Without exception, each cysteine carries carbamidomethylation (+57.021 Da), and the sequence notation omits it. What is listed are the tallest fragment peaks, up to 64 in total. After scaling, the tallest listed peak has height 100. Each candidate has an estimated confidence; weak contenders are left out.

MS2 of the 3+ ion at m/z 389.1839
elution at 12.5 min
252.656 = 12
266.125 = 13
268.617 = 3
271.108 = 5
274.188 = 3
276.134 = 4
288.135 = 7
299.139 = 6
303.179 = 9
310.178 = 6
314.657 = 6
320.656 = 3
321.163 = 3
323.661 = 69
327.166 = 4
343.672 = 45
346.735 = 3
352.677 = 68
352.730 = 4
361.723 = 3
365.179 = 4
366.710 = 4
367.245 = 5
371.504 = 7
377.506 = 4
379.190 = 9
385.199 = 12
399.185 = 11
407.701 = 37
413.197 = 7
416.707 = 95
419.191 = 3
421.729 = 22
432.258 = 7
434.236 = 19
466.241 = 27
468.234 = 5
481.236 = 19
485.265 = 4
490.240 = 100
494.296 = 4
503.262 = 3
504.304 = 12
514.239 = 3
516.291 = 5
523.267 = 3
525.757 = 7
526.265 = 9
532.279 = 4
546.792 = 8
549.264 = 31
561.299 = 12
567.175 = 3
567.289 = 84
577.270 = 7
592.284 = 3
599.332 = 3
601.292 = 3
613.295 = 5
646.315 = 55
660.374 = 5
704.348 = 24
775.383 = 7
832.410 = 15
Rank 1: DAFGAHTYQR
Confidence in the match: almost certain, 99%
Elemental formula: C51H72N16O16
Monoisotopic mass: 1164.5312 Da
Precursor error: -1.2 ppm
Explained intensity: 57%
Protein match: 6-phosphogluconate dehydrogenase, decarboxylating (gnd, Q1DDR1)
Position in protein: 450-459
Stretches of unproven order: Q9-R10
Assignments: 303.179 = y2, 466.241 = y3, 567.289 = y4, 704.348 = y5, 352.677 = y5++, 775.383 = y6, 832.410 = y7, 416.707 = y7++, 490.240 = y8++, 327.166 = y8+++, 525.757 = y9++, 343.672 = y5-H2O++, 379.190 = y6-H2O++, 407.701 = y7-H2O++, 481.236 = y8-H2O++, 266.125 = GAH internal, 276.134 = AFG internal

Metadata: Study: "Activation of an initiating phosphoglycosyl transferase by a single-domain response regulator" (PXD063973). Source species: Myxococcus xanthus DK 1622. Conditions of this sample: strain: DK1622 background; material: cells. The protease here was trypsin. The instrument in this experiment was Orbitrap Exploris 480; ions were fragmented by HCD.